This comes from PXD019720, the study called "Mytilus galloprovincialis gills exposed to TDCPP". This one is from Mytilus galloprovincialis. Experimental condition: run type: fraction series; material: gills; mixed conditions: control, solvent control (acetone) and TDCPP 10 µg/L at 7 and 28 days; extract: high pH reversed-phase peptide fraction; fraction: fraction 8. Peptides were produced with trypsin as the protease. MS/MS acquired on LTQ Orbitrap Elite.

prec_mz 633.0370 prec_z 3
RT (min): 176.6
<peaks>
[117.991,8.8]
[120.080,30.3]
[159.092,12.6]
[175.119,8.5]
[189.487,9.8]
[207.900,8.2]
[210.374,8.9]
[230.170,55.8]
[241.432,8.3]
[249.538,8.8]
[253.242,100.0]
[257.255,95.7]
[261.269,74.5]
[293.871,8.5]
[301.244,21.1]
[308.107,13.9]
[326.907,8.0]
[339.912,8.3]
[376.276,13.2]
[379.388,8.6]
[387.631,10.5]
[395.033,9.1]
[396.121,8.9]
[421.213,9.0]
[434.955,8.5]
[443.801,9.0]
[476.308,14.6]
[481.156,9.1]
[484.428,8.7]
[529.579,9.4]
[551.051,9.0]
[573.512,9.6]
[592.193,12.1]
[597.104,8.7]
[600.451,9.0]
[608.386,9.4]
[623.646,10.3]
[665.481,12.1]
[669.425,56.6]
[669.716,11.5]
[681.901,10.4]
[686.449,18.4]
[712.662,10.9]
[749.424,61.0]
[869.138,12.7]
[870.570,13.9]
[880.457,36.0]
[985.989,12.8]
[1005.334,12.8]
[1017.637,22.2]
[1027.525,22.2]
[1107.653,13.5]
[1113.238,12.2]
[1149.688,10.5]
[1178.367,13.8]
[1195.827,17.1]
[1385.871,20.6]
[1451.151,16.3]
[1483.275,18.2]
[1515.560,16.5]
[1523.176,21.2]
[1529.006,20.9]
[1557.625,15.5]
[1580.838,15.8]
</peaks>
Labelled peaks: 376.276 is y1+; 686.449 is y4+; 870.570 is y6+; 1017.637 is y7+; 476.308 is b2+; 749.424 is b4+; 880.457 is b5+; 1027.525 is b6+; 669.425 is y4-NH3+; 301.244 is a1+; 120.080 is imm. F; 230.170 is whole tag
Candidates, best first:
  (+229.16)-VFC(+57.02)LMFALPGRK(+229.16), probability 99%
Modified residues: a TMT 6/10/11-plex tag on the N-terminus, carbamidomethylation on C3 and a TMT 6/10/11-plex tag on K12; Chemical formula: C83[13C]8H147N19[15N]2O18S2; Monoisotopic mass: 1896.0883 Da; Mass error: +0.4 ppm; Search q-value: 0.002; From protein: Link domain-containing protein (MGAL_10B058414, A0A8B6BRW7); Location: 32-43; Protein's organism: Mytilus galloprovincialis; Stretches of unproven order: V1-F2, C3-L4, A7-L8, P9-R11